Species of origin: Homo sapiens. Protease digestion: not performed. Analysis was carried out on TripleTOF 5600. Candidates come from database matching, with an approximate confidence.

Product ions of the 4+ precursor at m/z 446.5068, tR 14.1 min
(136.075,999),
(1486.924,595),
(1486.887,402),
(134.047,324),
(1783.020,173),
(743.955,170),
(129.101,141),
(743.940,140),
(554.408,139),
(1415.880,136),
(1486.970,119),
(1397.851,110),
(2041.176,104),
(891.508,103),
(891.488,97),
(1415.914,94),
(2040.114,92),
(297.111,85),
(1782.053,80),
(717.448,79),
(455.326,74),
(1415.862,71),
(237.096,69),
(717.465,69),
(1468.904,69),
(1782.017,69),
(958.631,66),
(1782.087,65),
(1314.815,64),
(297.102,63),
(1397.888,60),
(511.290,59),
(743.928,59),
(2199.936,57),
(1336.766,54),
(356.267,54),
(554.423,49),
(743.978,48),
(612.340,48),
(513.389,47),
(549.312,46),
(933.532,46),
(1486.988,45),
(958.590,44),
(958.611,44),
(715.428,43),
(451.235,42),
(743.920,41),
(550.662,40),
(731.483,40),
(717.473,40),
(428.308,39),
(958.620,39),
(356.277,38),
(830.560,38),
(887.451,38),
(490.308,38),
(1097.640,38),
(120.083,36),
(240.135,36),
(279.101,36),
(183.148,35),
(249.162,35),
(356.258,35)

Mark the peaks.
b2^2+ 129.101, y1 134.047, immonium Y 136.075, y2-H2O 279.101, y2 297.111, b3 356.267, b4 455.326, b14^3+ 550.662, b5 554.408, b6 717.465, b13^2+ 743.955, b7 830.560, b8 958.611, b11 1314.815, b12-H2O 1397.851, b12 1415.862, b13-H2O 1468.904, b13 1486.887

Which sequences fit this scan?
KKVVVYLQKLDTAYD (confident)

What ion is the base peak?
At m/z 136.075 the ion is immonium Y, which denotes the immonium ion of tyrosine.

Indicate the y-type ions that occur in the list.
y1 and y2.

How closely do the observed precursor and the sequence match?
m/z calculated: 446.5055. Resulting error: +3.0 ppm.